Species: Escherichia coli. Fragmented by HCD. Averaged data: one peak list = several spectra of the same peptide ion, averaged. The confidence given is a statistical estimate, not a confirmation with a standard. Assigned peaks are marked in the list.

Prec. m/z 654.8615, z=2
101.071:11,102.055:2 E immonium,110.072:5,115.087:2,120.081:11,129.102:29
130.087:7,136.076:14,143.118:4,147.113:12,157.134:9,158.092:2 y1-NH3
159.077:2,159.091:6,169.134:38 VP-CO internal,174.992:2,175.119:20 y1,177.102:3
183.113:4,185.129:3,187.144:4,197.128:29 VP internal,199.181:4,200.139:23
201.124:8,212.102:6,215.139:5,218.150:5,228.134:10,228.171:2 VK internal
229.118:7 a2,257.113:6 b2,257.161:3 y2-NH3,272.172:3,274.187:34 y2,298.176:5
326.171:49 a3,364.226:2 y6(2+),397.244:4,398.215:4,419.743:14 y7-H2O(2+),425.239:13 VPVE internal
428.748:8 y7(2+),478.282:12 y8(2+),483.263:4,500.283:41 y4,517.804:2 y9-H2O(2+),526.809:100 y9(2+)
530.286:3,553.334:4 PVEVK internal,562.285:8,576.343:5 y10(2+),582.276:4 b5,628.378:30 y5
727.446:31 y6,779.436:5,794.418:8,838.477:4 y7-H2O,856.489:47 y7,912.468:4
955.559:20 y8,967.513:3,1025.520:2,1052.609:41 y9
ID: (+27.99)-EVPVEVKPEVR
Assignment confidence: confident
PTMs: formylation on the N-terminus
Share of listed intensity explained: 70%
From protein: Autonomous glycyl radical cofactor (grcA, P68066)
Organism: Escherichia coli
Stretches of unproven order: P8-E9